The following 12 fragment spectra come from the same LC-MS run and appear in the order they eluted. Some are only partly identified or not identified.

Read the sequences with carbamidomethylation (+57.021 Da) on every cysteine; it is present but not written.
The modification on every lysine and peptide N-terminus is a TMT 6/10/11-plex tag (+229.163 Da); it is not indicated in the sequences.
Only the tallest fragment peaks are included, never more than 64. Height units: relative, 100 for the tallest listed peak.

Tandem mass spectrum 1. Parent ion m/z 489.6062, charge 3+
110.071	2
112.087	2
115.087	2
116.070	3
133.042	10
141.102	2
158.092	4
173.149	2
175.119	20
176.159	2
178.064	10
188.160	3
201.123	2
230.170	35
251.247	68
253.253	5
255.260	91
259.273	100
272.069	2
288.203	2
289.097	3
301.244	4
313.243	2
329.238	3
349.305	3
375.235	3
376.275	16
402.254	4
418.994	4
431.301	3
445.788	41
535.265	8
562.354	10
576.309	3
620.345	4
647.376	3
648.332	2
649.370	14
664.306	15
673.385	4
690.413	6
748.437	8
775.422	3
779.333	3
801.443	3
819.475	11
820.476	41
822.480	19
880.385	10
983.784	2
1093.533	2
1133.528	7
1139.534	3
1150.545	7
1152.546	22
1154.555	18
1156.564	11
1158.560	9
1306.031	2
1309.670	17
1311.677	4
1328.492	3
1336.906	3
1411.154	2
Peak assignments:
175.12: y1
288.20: y2
375.24: y3
535.27: y4
664.31: y5
779.33: y6
880.39: y7
402.25: b3^2+
158.09: y1-NH3
112.09: imm(R-NH3)
133.04: imm(C(cam))
230.17: cleaved tag
Hits:
  KTDECSLR, probability 0.90

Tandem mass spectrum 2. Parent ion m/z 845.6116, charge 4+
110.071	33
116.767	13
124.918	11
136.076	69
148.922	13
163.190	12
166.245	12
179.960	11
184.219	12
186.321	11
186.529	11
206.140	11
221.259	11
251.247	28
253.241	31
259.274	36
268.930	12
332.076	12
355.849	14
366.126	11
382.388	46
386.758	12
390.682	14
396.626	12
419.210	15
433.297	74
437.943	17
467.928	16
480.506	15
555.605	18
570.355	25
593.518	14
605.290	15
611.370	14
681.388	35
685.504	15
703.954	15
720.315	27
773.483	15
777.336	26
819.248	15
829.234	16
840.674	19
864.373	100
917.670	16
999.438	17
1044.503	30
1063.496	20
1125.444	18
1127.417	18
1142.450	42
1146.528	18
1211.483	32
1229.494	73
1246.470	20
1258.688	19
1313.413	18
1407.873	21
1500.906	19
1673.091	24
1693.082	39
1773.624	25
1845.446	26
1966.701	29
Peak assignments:
433.30: y2
570.36: y3
1044.50: y7
605.29: b3
720.32: b4
777.34: b5
864.37: b6
1142.45: b8
1229.49: b9
681.39: y4-NH3
1125.44: b8-NH3
1211.48: b9-H2O
366.13: int(SYD)
110.07: imm(H)
136.08: imm(Y)
Hits:
  CTNDGSYDSIQCTGSHCYCADQHGK, probability 0.90

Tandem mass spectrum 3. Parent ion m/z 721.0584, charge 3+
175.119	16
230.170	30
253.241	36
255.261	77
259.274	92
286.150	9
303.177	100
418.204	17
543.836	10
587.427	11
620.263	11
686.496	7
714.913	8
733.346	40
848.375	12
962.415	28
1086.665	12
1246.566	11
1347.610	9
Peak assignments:
175.12: y1
303.18: y2
418.20: y3
620.26: y5
733.35: y6
848.38: y7
962.42: y8
1246.57: y11
1347.61: y12
587.43: b1
686.50: b2
1086.67: b6
543.84: b6^2+
714.91: b9^2+
286.15: y2-NH3
230.17: cleaved tag
Hits:
  KVQTGNINDLSDDQR, probability 0.99

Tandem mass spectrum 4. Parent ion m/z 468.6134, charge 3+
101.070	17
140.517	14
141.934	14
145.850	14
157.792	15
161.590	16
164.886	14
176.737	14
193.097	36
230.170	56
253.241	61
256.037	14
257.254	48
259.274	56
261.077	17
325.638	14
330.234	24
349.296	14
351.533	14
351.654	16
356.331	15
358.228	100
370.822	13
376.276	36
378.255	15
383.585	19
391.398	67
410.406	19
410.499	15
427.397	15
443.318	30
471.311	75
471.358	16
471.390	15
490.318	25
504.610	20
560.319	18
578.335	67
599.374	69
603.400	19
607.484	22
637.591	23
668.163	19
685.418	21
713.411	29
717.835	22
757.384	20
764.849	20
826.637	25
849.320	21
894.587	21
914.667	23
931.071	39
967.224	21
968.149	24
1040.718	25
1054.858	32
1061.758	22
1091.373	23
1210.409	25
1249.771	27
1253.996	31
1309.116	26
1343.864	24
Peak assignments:
376.28: y1
578.34: y3
358.23: b1
471.31: b2
599.37: b3
713.41: b4
560.32: y3-H2O
330.23: a1
443.32: a2
685.42: a4
101.07: imm(Q)
230.17: cleaved tag
Hits:
  QIQNLDSK, probability 0.95

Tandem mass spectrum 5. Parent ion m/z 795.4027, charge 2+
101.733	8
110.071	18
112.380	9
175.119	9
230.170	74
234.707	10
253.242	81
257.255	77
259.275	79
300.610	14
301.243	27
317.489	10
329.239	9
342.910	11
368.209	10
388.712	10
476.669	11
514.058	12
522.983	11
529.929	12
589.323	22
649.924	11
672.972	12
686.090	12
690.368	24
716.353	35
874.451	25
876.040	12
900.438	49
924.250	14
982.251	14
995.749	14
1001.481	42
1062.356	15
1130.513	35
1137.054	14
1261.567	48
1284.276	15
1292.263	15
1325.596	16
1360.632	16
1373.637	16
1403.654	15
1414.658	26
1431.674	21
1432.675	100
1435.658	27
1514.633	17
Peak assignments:
175.12: y1
716.35: y6
900.44: y8
1001.48: y9
1130.51: y10
1261.57: y11
329.24: b1
589.32: b3
690.37: b4
874.45: b6
301.24: a1
230.17: cleaved tag
Hits:
  VMETPSPQCVGR, probability 0.99

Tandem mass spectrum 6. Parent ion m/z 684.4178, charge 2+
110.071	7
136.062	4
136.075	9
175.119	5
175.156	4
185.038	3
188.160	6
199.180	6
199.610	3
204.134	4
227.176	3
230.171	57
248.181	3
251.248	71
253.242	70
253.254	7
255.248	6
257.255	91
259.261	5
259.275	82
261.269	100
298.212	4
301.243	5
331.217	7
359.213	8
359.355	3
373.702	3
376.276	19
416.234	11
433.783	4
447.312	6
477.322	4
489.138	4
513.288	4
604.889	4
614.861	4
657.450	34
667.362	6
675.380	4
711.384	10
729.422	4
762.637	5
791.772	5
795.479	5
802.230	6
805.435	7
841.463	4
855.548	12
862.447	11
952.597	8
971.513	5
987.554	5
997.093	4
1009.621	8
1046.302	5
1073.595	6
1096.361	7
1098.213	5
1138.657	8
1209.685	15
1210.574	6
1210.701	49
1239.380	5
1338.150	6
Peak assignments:
376.28: y1
447.31: y2
657.45: y4
855.55: y6
952.60: y7
1009.62: y8
359.21: b1
416.23: b2
513.29: b3
711.38: b5
331.22: a1
230.17: cleaved tag
Hits:
  EGPPTPLAK, probability 0.90

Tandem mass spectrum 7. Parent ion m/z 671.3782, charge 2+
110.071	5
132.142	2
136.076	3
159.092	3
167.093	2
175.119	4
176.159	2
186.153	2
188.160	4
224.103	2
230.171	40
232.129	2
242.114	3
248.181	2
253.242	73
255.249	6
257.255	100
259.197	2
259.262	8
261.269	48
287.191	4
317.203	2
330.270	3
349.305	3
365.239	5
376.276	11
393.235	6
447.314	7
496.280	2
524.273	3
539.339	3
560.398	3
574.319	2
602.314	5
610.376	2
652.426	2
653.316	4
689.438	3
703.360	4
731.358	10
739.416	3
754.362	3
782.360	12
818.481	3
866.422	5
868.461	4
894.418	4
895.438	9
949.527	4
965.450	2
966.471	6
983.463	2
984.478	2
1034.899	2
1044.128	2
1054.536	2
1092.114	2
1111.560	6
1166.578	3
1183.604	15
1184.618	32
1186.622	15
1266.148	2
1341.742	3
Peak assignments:
376.28: y1
447.31: y2
560.40: y3
689.44: y4
818.48: y5
949.53: y6
393.24: b1
524.27: b2
653.32: b3
782.36: b4
895.44: b5
966.47: b6
365.24: a1
496.28: a2
754.36: a4
1341.74: precursor
136.08: imm(Y)
230.17: cleaved tag
Hits:
  YMEEIAK, probability 0.99

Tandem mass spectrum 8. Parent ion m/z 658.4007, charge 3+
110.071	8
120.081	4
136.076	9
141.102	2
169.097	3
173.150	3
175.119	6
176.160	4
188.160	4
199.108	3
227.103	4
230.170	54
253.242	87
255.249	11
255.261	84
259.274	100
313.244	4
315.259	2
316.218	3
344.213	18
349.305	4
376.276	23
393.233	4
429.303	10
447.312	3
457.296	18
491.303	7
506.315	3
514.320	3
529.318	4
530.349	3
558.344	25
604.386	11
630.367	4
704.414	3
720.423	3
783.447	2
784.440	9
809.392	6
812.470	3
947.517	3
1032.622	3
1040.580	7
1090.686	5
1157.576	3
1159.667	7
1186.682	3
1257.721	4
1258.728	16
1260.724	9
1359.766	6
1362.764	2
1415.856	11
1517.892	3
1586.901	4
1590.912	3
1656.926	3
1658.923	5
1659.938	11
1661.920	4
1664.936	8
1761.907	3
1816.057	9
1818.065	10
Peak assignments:
376.28: y1
491.30: y2
604.39: y3
1090.69: y5
1415.86: y8
344.21: b1
457.30: b2
558.34: b3
784.44: b5
316.22: a1
429.30: a2
530.35: a3
812.47: int(PEVEK)
230.17: cleaved tag
Hits:
  NLTPEVEKLDK, probability 0.99

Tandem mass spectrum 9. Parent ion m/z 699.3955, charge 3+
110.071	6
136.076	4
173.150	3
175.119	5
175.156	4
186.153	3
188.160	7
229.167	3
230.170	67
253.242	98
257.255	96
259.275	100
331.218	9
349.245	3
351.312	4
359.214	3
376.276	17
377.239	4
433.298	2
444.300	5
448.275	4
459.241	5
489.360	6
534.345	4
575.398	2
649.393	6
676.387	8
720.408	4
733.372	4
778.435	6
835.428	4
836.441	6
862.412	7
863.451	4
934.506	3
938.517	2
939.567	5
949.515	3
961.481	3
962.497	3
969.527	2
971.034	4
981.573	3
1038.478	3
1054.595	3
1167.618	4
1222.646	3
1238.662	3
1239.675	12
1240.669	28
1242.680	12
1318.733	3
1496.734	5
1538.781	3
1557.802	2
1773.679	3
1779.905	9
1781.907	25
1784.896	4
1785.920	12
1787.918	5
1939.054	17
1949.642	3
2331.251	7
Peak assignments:
376.28: y1
489.36: y2
649.39: y3
778.44: y4
331.22: b1
444.30: b2
733.37: b4
862.41: b5
961.48: b6
1318.73: b7
230.17: cleaved tag
Hits:
  TLCEEVKECLK, probability 0.90

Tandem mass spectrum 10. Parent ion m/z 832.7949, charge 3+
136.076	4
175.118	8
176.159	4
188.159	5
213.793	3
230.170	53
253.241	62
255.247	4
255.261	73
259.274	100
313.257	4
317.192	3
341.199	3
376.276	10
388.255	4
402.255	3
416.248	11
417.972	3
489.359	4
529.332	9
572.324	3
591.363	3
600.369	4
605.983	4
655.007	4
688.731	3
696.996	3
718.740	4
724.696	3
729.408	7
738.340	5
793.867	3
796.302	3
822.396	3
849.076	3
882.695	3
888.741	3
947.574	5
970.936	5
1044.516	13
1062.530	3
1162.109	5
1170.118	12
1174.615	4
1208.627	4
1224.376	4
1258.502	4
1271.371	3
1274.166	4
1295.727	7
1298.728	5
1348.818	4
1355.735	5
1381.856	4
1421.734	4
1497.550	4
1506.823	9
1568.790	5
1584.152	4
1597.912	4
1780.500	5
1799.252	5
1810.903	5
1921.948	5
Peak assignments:
175.12: y1
317.19: y3
738.34: y6
416.25: b1
529.33: b2
600.37: b3
729.41: b4
1044.52: b7
388.26: a1
136.08: imm(Y)
230.17: cleaved tag
Hits:
  WIAEEADKKYEEAAR, probability 0.90

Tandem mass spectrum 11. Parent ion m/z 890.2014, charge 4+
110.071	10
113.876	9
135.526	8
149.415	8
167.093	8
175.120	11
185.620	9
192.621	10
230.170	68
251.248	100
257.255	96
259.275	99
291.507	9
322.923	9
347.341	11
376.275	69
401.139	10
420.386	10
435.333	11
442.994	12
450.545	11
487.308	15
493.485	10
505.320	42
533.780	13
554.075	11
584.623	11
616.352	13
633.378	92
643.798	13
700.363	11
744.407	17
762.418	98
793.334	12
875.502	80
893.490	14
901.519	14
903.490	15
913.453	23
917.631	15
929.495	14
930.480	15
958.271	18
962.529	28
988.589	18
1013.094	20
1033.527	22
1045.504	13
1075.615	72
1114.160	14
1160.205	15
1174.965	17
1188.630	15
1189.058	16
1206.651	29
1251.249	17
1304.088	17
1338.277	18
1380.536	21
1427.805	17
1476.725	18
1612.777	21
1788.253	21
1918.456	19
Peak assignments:
376.28: y1
505.32: y2
633.38: y3
762.42: y4
875.50: y5
988.59: y6
1075.62: y7
1206.65: y8
930.48: b6
487.31: y2-H2O
616.35: y3-NH3
744.41: y4-H2O
913.45: b6-NH3
230.17: cleaved tag
Hits:
  DRDNSLMM[+15.9949]AENDKQQTMSLLEQEK, probability 0.50
  DRDNSLM[+15.9949]MAENDKQQTMSLLEQEK, probability 0.35
The peaks do not settle the modification site.

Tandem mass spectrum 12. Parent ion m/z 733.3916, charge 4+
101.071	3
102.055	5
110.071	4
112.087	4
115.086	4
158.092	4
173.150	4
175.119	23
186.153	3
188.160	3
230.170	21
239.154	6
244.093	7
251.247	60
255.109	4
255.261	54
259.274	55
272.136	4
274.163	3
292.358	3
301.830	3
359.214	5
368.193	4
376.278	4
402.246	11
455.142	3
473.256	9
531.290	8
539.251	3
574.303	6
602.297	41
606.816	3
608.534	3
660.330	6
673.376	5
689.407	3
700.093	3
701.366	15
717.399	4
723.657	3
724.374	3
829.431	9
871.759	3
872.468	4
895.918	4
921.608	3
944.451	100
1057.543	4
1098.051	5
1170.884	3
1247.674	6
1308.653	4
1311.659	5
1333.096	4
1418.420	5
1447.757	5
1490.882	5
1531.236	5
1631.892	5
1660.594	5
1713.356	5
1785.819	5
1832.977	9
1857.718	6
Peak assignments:
175.12: y1
402.25: y3
531.29: y4
660.33: y5
1247.67: y8
359.21: b1
473.26: b2
602.30: b3
701.37: b4
829.43: b5
944.45: b6
1057.54: b7
158.09: y1-NH3
272.14: y2-NH3
574.30: a3
673.38: a4
244.09: int(NE)
717.40: int(ETKE)
101.07: imm(Q)
102.06: imm(E)
112.09: imm(R-NH3)
230.17: cleaved tag
Hits:
  ENEVQDLRDELIETKEELNR, probability 0.99

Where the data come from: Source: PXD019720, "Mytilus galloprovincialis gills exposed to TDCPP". Sample organism: Mytilus galloprovincialis. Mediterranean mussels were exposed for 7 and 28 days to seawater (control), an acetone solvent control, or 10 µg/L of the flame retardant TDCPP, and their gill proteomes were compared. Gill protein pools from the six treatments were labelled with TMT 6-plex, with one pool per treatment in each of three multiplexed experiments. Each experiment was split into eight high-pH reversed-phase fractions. The sample: run type: fraction series; material: gills; mixed conditions: control, solvent control (acetone) and TDCPP 10 µg/L at 7 and 28 days; extract: high pH reversed-phase peptide fraction; fraction: fraction 4. Peptides were produced with trypsin as the protease. Tandem mass spectra were obtained on LTQ Orbitrap Elite.